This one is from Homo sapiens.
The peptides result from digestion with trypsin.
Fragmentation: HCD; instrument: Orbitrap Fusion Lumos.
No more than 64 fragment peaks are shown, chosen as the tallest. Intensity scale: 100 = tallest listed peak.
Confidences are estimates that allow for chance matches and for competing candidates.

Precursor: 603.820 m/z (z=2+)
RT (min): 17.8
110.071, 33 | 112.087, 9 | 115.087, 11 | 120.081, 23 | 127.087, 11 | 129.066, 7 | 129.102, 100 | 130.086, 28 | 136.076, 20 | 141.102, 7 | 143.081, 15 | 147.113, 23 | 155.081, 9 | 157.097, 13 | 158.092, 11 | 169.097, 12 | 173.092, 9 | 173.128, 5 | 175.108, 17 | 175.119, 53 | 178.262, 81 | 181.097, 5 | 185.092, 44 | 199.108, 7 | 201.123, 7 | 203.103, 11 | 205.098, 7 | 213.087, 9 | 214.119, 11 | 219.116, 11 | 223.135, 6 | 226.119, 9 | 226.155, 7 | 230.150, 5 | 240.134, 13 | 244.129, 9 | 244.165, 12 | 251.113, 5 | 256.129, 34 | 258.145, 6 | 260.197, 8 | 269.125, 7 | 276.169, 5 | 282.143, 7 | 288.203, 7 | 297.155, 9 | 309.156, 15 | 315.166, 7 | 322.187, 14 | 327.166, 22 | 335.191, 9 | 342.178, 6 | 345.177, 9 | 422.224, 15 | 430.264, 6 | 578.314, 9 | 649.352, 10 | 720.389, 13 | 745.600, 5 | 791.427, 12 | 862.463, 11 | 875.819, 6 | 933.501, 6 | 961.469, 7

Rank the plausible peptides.
#1 TTAAAAAAGVSSTK [99%]

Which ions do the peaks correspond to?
[(129.102, "y1-H2O+"), (130.086, "y1-NH3+"), (147.113, "y1+"), (175.108, "a2+"), (185.092, "b2-H2O+"), (203.103, "b2+"), (214.119, "int. AAA"), (226.119, "int. TAA-H2O"), (230.150, "y2-H2O+"), (244.129, "int. TAA"), (256.129, "b3-H2O+"), (315.166, "int. TAAA"), (327.166, "b4-H2O+"), (335.191, "y3+"), (345.177, "b4+"), (422.224, "y4+"), (578.314, "y6+"), (649.352, "y7+"), (720.389, "y8+"), (791.427, "y9+"), (862.463, "y10+"), (933.501, "y11+")]